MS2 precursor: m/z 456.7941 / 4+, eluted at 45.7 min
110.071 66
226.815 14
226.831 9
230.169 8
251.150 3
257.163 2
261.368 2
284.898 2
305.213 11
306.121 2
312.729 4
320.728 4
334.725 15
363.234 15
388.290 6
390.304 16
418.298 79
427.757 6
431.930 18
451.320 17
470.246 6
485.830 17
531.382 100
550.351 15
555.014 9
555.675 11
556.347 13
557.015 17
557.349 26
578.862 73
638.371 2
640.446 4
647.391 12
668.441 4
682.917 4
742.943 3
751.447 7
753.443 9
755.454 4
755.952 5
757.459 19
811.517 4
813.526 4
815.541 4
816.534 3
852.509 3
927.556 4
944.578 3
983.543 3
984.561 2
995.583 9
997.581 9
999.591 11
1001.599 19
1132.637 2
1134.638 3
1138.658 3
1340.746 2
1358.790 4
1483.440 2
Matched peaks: y1+ +K(+304.21) 451.320 | y3++ +SK(+304.21) 485.830 | y4++ +E 550.351 | y5++ +G 578.862 | y6++ +H 647.391 | y6+++ 431.930 | b1+ +(+304.21)-L 418.298 | b2+ +L 531.382 | b3+ +H 668.441 | b3++ 334.725 | b4++ +G 363.234 | b5++ +E 427.757 | a1+ 390.304 | a3+ 640.446 | int. LH 251.150 | imm(H) 110.071 | whole tag 305.213
Best candidate: (+304.21)-LLHGESK(+304.21)K(+304.21) (prob. 99%)
Mods: a TMTpro tag on the N-terminus, a TMTpro tag on K7 and a TMTpro tag on K8; Chemical formula: C64[13C]21H145N15[15N]6O21; Theoretical neutral mass: 1823.1451 Da; Error: +1.2 ppm; Cleavages seen: 6 of 7; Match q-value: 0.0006; Neutral mass: 1823.147 Da

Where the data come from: The peptides come from proteins digested with trypsin. Instrument | Orbitrap Fusion Lumos.